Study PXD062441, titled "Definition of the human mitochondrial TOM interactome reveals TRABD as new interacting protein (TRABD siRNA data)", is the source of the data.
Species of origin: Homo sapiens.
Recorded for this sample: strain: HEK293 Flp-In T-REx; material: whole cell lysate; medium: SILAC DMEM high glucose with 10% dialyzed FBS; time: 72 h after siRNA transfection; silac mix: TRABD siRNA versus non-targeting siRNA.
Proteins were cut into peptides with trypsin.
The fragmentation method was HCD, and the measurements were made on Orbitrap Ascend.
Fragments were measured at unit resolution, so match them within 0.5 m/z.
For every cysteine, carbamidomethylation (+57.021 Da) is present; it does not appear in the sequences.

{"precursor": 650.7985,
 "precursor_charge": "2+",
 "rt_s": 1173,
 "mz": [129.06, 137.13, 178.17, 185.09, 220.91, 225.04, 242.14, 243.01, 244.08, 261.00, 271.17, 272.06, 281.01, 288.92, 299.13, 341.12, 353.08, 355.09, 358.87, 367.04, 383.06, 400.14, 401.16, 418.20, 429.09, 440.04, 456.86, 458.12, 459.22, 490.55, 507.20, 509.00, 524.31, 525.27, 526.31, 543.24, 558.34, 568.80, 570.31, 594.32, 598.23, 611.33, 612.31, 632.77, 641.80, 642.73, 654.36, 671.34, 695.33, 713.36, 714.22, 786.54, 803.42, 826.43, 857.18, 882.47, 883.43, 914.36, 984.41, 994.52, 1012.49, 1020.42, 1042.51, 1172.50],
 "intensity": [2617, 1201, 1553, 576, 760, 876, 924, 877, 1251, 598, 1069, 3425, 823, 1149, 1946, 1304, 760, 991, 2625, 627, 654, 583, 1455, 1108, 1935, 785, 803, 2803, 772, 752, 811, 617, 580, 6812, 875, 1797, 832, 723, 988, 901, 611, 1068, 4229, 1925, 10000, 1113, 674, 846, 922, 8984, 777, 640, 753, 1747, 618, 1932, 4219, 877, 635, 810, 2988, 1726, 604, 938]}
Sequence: QCEGITSPEGSK(+8.01) (prob. 0.99)
Monoisotopic mass: 1299.5856 Da | Error: -2.4 ppm | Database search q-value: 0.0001 | Order not shown by the fragments: P8-E9, S11-K12
Fragment matches: 137.13: y1-H2O, 225.04: y2-NH3, 242.14: y2, 261.00: a2, 271.17: b2-H2O, 272.06: b2-NH3, 299.13: y3, 400.14: b3-H2O, 401.16: b3-NH3, 418.20: b3, 458.12: b4-NH3, 459.22: b4-NH3 13C, 507.20: y5-H2O or y10²⁺, 525.27: y5, 526.31: y5 13C, 570.31: b5-H2O, 594.32: y6-H2O, 612.31: y6, 641.80: precursor-H2O²⁺, 671.34: b6-H2O, 695.33: y7-H2O, 713.36: y7, 714.22: y7 13C, 826.43: y8, 883.43: y9, 984.41: b9-H2O, 994.52: y10-H2O, 1012.49: y10, 1042.51: b10-NH3, 1172.50: y11